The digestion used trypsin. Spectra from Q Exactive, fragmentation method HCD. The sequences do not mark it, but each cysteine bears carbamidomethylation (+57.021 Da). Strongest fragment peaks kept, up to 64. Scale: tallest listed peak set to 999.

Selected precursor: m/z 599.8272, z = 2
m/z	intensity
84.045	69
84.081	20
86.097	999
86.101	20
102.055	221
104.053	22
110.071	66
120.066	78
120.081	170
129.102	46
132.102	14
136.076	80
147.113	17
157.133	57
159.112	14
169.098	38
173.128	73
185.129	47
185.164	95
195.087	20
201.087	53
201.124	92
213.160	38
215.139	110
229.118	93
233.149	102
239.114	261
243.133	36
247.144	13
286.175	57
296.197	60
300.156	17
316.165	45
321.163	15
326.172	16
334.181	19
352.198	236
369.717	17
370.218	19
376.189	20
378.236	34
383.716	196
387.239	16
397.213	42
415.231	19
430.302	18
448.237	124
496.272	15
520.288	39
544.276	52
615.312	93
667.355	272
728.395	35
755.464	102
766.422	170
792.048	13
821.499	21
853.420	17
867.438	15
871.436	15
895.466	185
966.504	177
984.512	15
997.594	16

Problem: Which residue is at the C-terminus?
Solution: Threonine, symbol T.

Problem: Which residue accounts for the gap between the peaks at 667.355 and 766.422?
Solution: It works out to 99.067, which fits valine (V) (residue mass 99.068).

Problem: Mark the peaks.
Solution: y1+ +T = 120.066; y2+ +L = 233.149; b2+ +TH = 239.114; b3+ +L = 352.198; b5+ +PA = 520.288; b6+ +F = 667.355; b6++ = 334.181; b7+ +V = 766.422; b7++ = 383.716; b8+ +E = 895.466; b8++ = 448.237; b9+ +A = 966.504; y1-H2O+ = 102.055; y2-H2O+ = 215.139; y3-H2O+ = 286.175; int. AL-CO = 157.133; int. PA = 169.098; int. AL = 185.129; int. EA = 201.087; int. VE-CO = 201.124; int. VE = 229.118; int. FV = 247.144; int. VEA = 300.156; int. PAF = 316.165; int. FVE = 376.189; int. PAFV = 415.231; int. PAFVE = 544.276; int. PAFVEA = 615.312; immonium E-H2O = 84.045; immonium L/I = 86.097; immonium H = 110.071; immonium F = 120.081

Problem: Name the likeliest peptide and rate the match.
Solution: {"THLPAFVEALT": "almost certain"}

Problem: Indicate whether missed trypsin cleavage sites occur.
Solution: Zero missed sites.